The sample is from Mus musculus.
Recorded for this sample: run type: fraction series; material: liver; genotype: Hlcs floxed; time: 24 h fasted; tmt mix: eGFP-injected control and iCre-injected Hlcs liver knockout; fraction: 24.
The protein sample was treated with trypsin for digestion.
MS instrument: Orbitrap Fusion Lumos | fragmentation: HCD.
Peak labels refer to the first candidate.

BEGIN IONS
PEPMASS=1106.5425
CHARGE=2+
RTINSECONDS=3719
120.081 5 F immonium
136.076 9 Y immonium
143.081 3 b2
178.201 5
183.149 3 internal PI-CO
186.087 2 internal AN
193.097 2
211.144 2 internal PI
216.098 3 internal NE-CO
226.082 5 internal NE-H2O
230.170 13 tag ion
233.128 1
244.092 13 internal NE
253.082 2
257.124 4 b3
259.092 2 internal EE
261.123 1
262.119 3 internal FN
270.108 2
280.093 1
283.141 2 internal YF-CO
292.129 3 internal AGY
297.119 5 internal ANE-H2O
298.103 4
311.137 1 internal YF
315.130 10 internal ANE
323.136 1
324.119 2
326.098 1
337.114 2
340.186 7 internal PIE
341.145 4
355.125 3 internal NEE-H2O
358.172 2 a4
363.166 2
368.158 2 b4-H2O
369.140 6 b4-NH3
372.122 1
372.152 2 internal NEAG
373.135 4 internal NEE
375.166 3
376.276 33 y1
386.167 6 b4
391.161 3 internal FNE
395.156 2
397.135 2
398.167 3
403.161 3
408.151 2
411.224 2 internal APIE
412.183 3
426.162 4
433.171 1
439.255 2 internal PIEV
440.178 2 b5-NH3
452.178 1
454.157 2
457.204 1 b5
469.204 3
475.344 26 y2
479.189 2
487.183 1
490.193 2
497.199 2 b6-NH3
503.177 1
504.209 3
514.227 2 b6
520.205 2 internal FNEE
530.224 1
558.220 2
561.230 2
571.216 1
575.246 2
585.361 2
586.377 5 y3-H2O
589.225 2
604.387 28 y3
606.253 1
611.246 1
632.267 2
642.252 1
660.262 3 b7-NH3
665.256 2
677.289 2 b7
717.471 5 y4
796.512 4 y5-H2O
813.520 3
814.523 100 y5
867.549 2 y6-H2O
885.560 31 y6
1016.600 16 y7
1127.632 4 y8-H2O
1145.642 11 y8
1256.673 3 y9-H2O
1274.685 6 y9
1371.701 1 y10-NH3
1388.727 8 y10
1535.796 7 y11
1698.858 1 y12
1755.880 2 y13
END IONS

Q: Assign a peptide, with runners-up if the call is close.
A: AANEAGYFNEEMAPIEVK[TMT6plex]
Reliability: 0.99
Also possible: none

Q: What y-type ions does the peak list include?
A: y1, y2, y3, y4, y5, y6, y7, y8, y9, y10, y11, y12 and y13.